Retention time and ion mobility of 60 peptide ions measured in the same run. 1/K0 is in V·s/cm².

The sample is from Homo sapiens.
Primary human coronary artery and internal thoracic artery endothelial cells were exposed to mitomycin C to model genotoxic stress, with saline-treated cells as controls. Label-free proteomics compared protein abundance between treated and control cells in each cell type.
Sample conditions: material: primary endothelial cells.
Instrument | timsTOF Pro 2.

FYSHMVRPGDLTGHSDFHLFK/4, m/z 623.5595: 36.8 min, 1/K0 0.914
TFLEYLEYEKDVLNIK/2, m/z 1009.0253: 57.5 min, 1/K0 1.276
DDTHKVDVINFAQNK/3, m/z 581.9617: 23.0 min, 1/K0 0.814
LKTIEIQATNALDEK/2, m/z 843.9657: 28.3 min, 1/K0 1.083
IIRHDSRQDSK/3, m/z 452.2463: 17.0 min, 1/K0 0.742
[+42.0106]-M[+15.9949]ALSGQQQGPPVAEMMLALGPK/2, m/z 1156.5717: 61.8 min, 1/K0 1.281
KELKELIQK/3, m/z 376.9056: 11.7 min, 1/K0 0.693
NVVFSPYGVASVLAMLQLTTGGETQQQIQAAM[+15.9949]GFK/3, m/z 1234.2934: 64.1 min, 1/K0 1.166
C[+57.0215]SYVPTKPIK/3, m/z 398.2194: 13.4 min, 1/K0 0.766
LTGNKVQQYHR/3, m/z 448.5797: 6.5 min, 1/K0 0.751
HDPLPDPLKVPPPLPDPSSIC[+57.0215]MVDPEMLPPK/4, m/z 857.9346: 59.0 min, 1/K0 1.067
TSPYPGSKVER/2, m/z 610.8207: 8.3 min, 1/K0 0.944
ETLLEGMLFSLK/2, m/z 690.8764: 61.6 min, 1/K0 1.001
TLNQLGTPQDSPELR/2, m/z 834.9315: 25.3 min, 1/K0 1.048
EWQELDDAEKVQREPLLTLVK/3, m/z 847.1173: 47.9 min, 1/K0 1.011
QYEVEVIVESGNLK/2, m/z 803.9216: 39.3 min, 1/K0 1.081
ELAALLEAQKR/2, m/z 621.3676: 25.9 min, 1/K0 0.968
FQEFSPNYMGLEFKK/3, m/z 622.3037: 42.3 min, 1/K0 0.863
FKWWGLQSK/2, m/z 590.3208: 35.9 min, 1/K0 0.897
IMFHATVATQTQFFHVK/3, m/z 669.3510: 38.5 min, 1/K0 0.958
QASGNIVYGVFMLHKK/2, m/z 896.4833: 36.9 min, 1/K0 1.194
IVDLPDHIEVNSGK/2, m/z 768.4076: 28.9 min, 1/K0 1.064
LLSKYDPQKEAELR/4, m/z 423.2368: 16.9 min, 1/K0 0.775
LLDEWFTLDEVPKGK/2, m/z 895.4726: 51.9 min, 1/K0 1.151
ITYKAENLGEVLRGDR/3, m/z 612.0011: 28.3 min, 1/K0 0.907
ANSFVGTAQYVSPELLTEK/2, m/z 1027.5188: 46.9 min, 1/K0 1.183
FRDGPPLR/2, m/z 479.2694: 11.6 min, 1/K0 0.834
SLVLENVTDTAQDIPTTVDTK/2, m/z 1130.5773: 45.9 min, 1/K0 1.245
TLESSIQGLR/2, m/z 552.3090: 25.2 min, 1/K0 0.868
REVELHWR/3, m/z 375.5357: 14.8 min, 1/K0 0.707
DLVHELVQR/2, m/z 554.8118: 31.8 min, 1/K0 0.876
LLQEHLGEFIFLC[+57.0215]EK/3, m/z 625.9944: 52.9 min, 1/K0 0.791
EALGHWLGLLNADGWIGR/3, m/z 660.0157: 60.1 min, 1/K0 0.941
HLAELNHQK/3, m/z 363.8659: 6.5 min, 1/K0 0.694
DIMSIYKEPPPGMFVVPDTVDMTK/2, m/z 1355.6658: 57.7 min, 1/K0 1.360
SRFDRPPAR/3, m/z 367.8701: 6.9 min, 1/K0 0.720
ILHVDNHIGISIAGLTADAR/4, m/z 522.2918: 45.3 min, 1/K0 0.842
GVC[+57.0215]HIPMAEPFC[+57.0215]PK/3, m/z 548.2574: 31.1 min, 1/K0 0.848
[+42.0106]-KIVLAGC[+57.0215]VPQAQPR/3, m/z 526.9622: 22.2 min, 1/K0 0.795
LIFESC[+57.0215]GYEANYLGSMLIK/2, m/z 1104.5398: 59.1 min, 1/K0 1.215
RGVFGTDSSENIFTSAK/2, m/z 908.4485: 32.6 min, 1/K0 1.134
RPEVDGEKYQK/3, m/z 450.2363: 6.5 min, 1/K0 0.792
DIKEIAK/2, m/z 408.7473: 9.4 min, 1/K0 0.776
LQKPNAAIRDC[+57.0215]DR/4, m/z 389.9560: 8.6 min, 1/K0 0.751
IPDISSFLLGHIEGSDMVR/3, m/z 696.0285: 60.2 min, 1/K0 0.888
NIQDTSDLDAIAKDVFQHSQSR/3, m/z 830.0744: 48.2 min, 1/K0 0.988
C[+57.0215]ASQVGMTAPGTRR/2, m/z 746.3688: 9.8 min, 1/K0 1.011
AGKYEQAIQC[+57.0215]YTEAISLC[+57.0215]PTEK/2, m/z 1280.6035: 42.6 min, 1/K0 1.292
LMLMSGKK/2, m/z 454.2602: 14.1 min, 1/K0 0.799
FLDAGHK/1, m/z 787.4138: 7.4 min, 1/K0 0.994
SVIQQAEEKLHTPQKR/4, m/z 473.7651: 19.6 min, 1/K0 0.724
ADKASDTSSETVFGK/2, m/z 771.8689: 12.1 min, 1/K0 1.006
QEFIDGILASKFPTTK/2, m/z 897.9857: 47.6 min, 1/K0 1.157
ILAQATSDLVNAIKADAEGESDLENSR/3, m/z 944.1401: 53.6 min, 1/K0 1.137
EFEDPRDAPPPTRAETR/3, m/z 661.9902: 13.0 min, 1/K0 0.852
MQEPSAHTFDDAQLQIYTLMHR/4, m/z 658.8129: 49.5 min, 1/K0 0.940
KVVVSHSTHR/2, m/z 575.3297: 0.6 min, 1/K0 0.869
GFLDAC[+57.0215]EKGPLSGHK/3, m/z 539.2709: 22.2 min, 1/K0 0.816
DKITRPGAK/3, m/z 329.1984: 5.8 min, 1/K0 0.682
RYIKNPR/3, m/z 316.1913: 5.7 min, 1/K0 0.692